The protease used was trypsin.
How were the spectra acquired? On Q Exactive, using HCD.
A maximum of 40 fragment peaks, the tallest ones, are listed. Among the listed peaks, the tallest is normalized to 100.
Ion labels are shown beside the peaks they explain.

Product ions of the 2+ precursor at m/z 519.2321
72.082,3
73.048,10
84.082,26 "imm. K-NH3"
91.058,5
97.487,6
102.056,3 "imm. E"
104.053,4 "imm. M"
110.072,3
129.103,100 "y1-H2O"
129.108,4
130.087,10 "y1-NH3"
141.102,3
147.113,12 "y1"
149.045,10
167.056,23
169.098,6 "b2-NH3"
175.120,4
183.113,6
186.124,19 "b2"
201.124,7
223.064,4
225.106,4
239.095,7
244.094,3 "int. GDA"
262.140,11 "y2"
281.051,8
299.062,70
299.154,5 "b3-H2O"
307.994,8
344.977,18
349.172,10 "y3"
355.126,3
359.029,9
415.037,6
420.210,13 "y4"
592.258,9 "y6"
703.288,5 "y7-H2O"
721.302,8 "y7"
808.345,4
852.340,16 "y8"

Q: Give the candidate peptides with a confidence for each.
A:
  GKMEGDASDK (prob. 99%)

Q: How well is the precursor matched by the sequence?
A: The expected m/z is 519.2320, making the error +0.1 ppm.

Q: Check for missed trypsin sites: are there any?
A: Number missed: 1, directly after K2.

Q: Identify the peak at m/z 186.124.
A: The peak at m/z 186.124 is assigned to b2, which represents the first 2 residues (GK), charge 1+.

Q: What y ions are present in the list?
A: y1, y2, y3, y4, y6, y7 and y8.